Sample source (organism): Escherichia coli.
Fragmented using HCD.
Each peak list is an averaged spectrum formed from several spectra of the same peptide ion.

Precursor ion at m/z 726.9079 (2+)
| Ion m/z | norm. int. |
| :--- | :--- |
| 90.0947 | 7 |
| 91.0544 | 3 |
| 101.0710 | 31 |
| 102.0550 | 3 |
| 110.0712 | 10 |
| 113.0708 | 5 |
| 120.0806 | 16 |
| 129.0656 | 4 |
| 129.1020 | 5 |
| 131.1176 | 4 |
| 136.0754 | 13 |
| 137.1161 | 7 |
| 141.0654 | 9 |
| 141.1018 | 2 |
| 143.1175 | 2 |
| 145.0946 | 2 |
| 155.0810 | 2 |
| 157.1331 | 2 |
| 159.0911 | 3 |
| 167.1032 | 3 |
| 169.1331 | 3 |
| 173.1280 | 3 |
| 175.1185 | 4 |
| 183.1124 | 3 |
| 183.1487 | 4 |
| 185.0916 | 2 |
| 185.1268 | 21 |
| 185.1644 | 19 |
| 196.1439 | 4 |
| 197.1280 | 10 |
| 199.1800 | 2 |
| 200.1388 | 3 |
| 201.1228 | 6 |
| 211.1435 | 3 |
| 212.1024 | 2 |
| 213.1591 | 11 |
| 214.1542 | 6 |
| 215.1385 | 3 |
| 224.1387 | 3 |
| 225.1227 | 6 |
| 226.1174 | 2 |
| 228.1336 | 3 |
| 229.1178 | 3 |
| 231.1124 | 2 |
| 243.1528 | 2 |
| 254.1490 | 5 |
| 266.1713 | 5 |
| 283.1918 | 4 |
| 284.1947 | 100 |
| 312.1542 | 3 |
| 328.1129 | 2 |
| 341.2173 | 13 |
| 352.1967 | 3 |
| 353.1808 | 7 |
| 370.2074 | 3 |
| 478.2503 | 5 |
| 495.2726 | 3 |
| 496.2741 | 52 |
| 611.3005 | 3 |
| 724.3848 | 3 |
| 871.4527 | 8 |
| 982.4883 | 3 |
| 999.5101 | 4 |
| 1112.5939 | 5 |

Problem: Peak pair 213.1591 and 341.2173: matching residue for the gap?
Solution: The gap is 128.0582, which matches glutamine (Q), residue mass 128.0586.

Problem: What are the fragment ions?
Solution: 185.1268: y1 +R[Label:13C(6)15N(4)], 284.1947: y2 +V, 496.2741: y4 +PD, 611.3005: y5 +D, 724.3848: y6 +I, 871.4527: y7 +F, 999.5101: y8 +Q, 1112.5939: y9 +L, 213.1591: b2 +VL, 341.2173: b3 +Q, 982.4883: y8-NH3, 185.1644: a2, 201.1228: int ID-CO, 229.1178: int ID, 312.1542: int PDV, 328.1129: int DPD, 370.2074: int QLQ, 101.0710: Q immonium, 120.0806: F immonium

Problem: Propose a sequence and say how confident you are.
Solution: VLQLQFIDPDVR[Label:13C(6)15N(4)] (confident)

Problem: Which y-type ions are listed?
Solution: y1, y2, y4, y5, y6, y7, y8 and y9.